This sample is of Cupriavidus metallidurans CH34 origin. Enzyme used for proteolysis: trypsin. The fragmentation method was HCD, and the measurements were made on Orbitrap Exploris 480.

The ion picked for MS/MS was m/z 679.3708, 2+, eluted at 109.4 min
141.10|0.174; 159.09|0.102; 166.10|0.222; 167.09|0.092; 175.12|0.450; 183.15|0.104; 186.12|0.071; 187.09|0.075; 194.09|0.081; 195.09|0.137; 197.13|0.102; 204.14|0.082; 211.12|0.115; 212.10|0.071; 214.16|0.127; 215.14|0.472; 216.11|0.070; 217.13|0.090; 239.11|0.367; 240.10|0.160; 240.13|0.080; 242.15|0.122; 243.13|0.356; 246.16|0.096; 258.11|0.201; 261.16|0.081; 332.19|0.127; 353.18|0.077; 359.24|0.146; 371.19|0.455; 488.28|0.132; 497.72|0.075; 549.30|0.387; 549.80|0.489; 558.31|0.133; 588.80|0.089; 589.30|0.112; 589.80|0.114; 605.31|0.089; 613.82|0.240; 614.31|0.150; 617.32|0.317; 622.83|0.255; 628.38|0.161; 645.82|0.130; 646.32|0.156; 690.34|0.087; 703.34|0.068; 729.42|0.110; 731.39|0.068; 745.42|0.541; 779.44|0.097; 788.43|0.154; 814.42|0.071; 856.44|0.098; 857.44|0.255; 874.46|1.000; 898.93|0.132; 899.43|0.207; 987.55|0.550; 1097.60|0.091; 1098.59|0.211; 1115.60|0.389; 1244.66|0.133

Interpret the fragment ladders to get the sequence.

From precursor m/z 679.3708 and charge 2+, the neutral mass comes to 1356.727 Da.

y ions, from the C-terminus, starting at water plus a proton (19.018):
y1 175.12: +156.10 = R
y2 246.16: +71.04 = A
y3 359.24: +113.08 = L/I
y4 488.28: +129.04 = E
y5 617.32: +129.04 = E
y6 745.42: +128.10 = K
y7 874.46: +129.04 = E
y8 987.55: +113.09 = L/I
y9 1115.60: +128.05 = Q
y10 1244.66: +129.06 = E
Step from the last y ion to MH+: 113.07 = L/I

In the b series, reading runs from the N-terminus and begins at a proton (1.007):
b2 243.13: +242.12 = a gap, perhaps E + L/I, or K + N
b3 371.19: +128.06 = Q

Peptide matched to the spectrum: IEQIEKEEIAR, computed mass 1356.725 Da. These steps cannot tell L from I.

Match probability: 0.99
Annotation: [(175.12, "y1"), (214.16, "internal QI-CO"), (215.14, "a2"), (240.10, "internal EQ-H2O"), (242.15, "internal QI"), (243.13, "b2"), (246.16, "y2"), (258.11, "internal EQ"), (353.18, "b3-H2O"), (359.24, "y3"), (371.19, "b3"), (488.28, "y4"), (549.30, "y9-H2O++"), (549.80, "y9-NH3++"), (558.31, "y9++"), (613.82, "y10-H2O++"), (614.31, "y10-NH3++"), (617.32, "y5"), (622.83, "y10++"), (745.42, "y6"), (856.44, "y7-H2O"), (857.44, "y7-NH3"), (874.46, "y7"), (987.55, "y8"), (1097.60, "y9-H2O"), (1098.59, "y9-NH3"), (1115.60, "y9"), (1244.66, "y10")]